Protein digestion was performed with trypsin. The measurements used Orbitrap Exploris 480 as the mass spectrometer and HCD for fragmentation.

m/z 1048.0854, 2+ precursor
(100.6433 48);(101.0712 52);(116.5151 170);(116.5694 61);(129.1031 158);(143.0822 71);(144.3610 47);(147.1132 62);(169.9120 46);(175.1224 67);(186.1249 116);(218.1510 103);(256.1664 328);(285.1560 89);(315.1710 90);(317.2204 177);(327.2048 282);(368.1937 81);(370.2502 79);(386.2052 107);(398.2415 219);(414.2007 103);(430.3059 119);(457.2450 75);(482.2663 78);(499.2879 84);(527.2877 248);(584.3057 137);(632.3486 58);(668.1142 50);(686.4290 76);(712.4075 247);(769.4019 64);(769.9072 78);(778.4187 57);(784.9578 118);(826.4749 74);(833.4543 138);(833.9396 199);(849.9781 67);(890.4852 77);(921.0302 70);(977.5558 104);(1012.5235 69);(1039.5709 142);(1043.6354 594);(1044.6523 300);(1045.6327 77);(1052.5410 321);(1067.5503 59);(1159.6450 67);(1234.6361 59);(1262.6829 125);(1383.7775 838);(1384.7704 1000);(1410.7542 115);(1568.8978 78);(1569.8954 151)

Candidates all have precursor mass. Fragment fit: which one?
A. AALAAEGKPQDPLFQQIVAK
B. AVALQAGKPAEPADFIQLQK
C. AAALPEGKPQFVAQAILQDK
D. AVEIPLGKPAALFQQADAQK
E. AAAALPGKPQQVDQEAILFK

A
Series b and y, matched ions: 19 for A, 1 for B, 4 for C, 1 for D and 4 for E.

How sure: 99%
Peak identities: 101.07 [immonium Q]; 129.10 [y1-H2O+]; 143.08 [b2+]; 147.11 [y1+]; 186.12 [internal GK]; 218.15 [y2+]; 256.17 [b3+]; 315.17 [internal EGK]; 317.22 [y3+]; 327.20 [b4+]; 370.25 [a5+]; 386.21 [internal AEGK]; 398.24 [b5+]; 430.31 [y4+]; 499.29 [a6+]; 527.29 [b6+]; 584.31 [b7+]; 686.43 [y6+]; 712.41 [b8+]; 769.40 [b15++]; 769.91 [b15++ isotope]; 784.96 [y14++]; 833.45 [b16++]; 1039.57 [precursor-NH3++]; 1043.64 [y9+]; 1052.54 [b11+]; 1262.68 [b13+]; 1383.78 [y12+]; 1384.77 [y12+ isotope]; 1568.90 [y14+]